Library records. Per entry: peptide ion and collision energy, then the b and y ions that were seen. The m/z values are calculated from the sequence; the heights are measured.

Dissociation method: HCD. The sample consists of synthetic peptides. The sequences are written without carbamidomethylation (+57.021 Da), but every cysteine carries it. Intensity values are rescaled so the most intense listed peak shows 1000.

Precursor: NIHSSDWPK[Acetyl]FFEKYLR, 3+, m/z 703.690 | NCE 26
175.119 57 (y1), 228.134 57 (b2),
290.184 57 (y4++), 365.193 189 (b3),
451.266 38 (y3), 452.225 57 (b4),
501.774 57 (y7++), 554.265 57 (b9++),
627.799 57 (b10++), 635.353 491 (y9++),
654.284 113 (b6), 708.404 94 (y5),
728.393 359 (y10++), 829.422 245 (y12++),
840.363 151 (b7), 855.472 189 (y6),
872.938 849 (y13++), 941.468 1000 (y14++),
1002.541 226 (y7), 1172.646 57 (y8),
1269.699 151 (y9)

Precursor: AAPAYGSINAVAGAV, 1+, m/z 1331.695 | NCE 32
143.081 53 (b2), 240.134 842 (b3),
246.145 53 (y3), 311.171 921 (b4),
317.182 132 (y4), 474.235 869 (b5),
531.256 579 (b6), 618.288 684 (b7),
731.372 474 (b8), 845.415 1000 (b9),
916.452 869 (b10), 1015.521 316 (b11),
1189.621 132 (y13)

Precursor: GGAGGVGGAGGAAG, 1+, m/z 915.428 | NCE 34
115.050 40 (b2), 147.076 100 (y2),
186.087 310 (b3), 218.114 40 (y3),
243.109 440 (b4), 275.135 70 (y4),
300.130 1000 (b5), 332.156 110 (y5),
399.199 410 (b6), 403.194 80 (y6),
456.220 150 (b7), 460.215 140 (y7),
513.242 190 (b8), 517.237 330 (y8),
584.279 270 (b9), 616.305 60 (y9),
641.300 90 (b10), 673.326 30 (y10),
698.322 110 (b11), 730.348 60 (y11),
769.359 150 (b12), 840.396 80 (b13)

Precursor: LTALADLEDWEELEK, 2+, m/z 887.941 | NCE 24
147.113 110 (y1), 215.139 210 (b2),
276.155 150 (y2), 286.176 570 (b3),
389.239 150 (y3), 399.260 330 (b4),
470.297 260 (b5), 518.282 190 (y4),
585.324 290 (b6), 647.325 160 (y5),
688.814 40 (y11++), 698.408 150 (b7),
745.357 110 (y12++), 780.875 180 (y13++),
827.451 80 (b8), 831.399 70 (y14++),
833.404 210 (y6), 942.478 50 (b9),
948.431 430 (y7), 1077.474 740 (y8),
1128.557 30 (b10), 1190.558 380 (y9),
1257.600 30 (b11), 1305.584 930 (y10),
1376.622 1000 (y11), 1386.642 30 (b12),
1489.706 230 (y12), 1499.726 20 (b13),
1560.743 200 (y13), 1628.769 10 (b14),
1661.791 10 (y14)